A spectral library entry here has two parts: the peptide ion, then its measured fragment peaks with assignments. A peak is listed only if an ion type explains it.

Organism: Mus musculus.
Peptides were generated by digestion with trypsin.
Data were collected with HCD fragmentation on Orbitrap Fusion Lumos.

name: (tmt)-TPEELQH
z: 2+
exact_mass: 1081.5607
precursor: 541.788
mz: [156.077,199.108,227.103,230.170,266.125,267.109,284.135,303.223,331.218,356.146,397.220,469.230,529.319,533.275,557.314,597.288,658.361,668.345,686.356,735.332,752.357,771.445,781.429,799.440,899.503,909.487,927.498]
intensity: [5952,116,409,1160,576,1542,139,752,3071,793,129,357,507,403,2566,250,2145,264,10000,169,310,1554,189,3799,948,121,1736]
label: ["y1","int(PE-CO)","int(PE)","tag ion","y2-H2O","y2-NH3","y2","a1","b1","int(PEE)","y3","int(PEEL)","a3","prec-NH3(2+)","b3","int(PEELQ)","a4","b4-H2O","b4","y6-NH3","y6","a5","b5-H2O","b5","a6","b6-H2O","b6"]
ID confidence: high, 95%

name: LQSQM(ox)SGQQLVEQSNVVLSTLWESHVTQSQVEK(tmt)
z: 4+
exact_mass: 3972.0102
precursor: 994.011
mz: [159.092,185.165,202.082,213.160,216.098,225.098,230.170,237.134,240.098,242.150,258.108,301.151,376.276,505.319,604.277,604.387,642.859,686.376,732.446,748.331,819.478,843.936,858.378,859.365,876.388,930.510,940.449,947.537,951.003,986.012,987.421,1004.447,1030.573,1031.563,1048.584,1051.061,1053.535,1100.595,1117.531,1147.653,1152.603,1199.579,1216.599,1284.711,1371.742,1500.787,1686.864]
intensity: [811,817,1107,810,1464,784,1311,676,1648,2451,688,1079,4138,4866,1285,3679,638,930,1697,577,4292,860,705,679,1710,687,938,2446,735,660,1132,2603,751,886,10000,1781,1263,1862,1929,4651,677,701,1515,2378,3066,2205,1317]
label: ["imm(W)","int(LV-CO)","int(SN)","int(LV)","int(QS)","int(SH)","tag ion","int(HV)","int(EQ-H2O)","b2","int(EQ)","int(SNV)","y1","y2","b5","y3","y9(2+)","y10(2+)","y4","b7","y5","y12(2+)","b8-H2O","b8-NH3","b8","y6-NH3","b9-CH4SO","y6","y14(2+)","y15-NH3(2+)","b9-NH3","b9","y7-H2O","y7-NH3","y7","y16(2+)","b10-CH4SO","y17(2+)","b10","y8","b11-CH4SO","b11-NH3","b11","y9","y10","y11","y12"]
ID confidence: very high, 99%

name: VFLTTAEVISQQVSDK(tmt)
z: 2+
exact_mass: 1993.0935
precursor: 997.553
mz: [120.081,173.092,201.087,201.123,215.139,216.098,219.149,229.118,230.170,233.165,247.144,261.160,300.156,302.135,344.157,344.197,360.229,362.208,376.276,401.203,403.183,461.277,491.303,578.336,615.348,633.362,677.404,744.394,762.404,787.451,788.436,805.462,916.495,933.521,1002.542,1003.528,1020.553,1115.625,1133.637,1232.706,1361.747,1432.785,1533.832]
intensity: [2452,613,618,601,740,547,3279,533,4888,775,3838,768,1041,1099,729,1207,856,734,10000,905,1019,591,2089,6885,742,507,4216,1044,870,741,1525,2920,1350,2006,673,639,8784,657,6328,2283,1923,1283,743]
label: ["imm(F)","int(TA)","int(AE)","int(IS)","int(LT)","int(SQ)","a2","int(EV)","tag ion","int(FL-CO)","b2","int(FL)","int(AEV)","int(TAE)","int(SQQ)","int(FLT-H2O)","b3","int(FLT)","y1","int(TAEV)","int(TTAE)","b4","y2","y3","b6-H2O","b6","y4","b7-H2O","b7","y5-H2O","y5-NH3","y5","y6-NH3","y6","y7-H2O","y7-NH3","y7","y8-H2O","y8","y9","y10","y11","y12"]
ID confidence: very high, 99%

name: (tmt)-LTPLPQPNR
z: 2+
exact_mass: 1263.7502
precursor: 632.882
mz: [175.119,212.103,226.119,230.170,272.135,315.260,343.254,369.188,386.215,416.307,426.292,436.256,444.302,523.345,594.300,611.326,623.877,624.370,626.444,654.439,724.410,804.437,821.463,851.555,879.550,905.484,922.510]
intensity: [1668,846,1944,8091,932,2941,5169,4942,1783,1068,648,468,5452,544,1942,3252,1208,741,2487,7332,502,1017,10000,1460,3047,559,5861]
label: ["y1","int(PN)","int(PQ)","tag ion","y2-NH3","a1","b1","y3-NH3","y3","a2","b2-H2O","int(PLPQ)","b2","b3-H2O","y5-NH3","y5","prec-H2O(2+)","prec-NH3(2+)","a4","b4","y6","y7-NH3","y7","a6","b6","y8-NH3","y8"]
ID confidence: very high, 99%